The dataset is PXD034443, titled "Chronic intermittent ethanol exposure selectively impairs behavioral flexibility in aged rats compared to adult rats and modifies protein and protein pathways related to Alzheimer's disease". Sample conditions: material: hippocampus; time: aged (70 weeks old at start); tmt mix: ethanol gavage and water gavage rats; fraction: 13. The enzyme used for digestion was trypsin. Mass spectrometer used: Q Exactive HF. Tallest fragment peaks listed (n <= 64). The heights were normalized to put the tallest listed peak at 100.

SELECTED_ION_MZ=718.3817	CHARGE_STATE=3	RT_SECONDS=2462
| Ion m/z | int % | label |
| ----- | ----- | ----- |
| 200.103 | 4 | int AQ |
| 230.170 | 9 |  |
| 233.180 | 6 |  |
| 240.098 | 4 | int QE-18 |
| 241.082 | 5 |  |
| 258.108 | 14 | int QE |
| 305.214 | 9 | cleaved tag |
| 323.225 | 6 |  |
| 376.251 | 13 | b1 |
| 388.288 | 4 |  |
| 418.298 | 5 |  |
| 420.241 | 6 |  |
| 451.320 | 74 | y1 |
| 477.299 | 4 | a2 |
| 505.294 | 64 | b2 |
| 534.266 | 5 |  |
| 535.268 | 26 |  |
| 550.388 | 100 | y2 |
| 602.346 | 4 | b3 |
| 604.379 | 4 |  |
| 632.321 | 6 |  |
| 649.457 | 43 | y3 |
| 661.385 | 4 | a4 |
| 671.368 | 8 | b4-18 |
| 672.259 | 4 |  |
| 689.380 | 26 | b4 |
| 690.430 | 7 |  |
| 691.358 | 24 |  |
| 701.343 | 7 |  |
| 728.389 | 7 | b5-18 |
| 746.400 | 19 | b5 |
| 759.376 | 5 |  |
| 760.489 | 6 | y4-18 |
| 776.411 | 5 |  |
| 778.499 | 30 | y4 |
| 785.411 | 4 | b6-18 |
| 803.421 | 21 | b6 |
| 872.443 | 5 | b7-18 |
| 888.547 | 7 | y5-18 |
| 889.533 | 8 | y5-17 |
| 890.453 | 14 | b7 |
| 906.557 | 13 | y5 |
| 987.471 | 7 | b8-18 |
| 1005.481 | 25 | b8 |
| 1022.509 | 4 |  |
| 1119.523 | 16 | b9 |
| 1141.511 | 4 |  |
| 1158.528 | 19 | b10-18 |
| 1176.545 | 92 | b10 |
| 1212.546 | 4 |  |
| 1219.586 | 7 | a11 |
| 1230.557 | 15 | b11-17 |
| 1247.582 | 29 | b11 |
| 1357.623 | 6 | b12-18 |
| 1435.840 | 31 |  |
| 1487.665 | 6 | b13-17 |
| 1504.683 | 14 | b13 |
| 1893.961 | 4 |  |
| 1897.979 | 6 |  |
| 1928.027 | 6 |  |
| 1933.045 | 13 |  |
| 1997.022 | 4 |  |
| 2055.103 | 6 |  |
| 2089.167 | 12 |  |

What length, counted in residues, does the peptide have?
Number of residues: 16.

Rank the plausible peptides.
{"(tmtpro)-AEPSGGSDNGAQEVVK(tmtpro)": "99%"}

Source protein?
Brefeldin A-inhibited guanine nucleotide-exchange protein 2 (Arfgef2, Q7TSU1), residues 282 to 297.

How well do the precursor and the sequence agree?
We calculate m/z 718.3825, so the error is -1.1 ppm.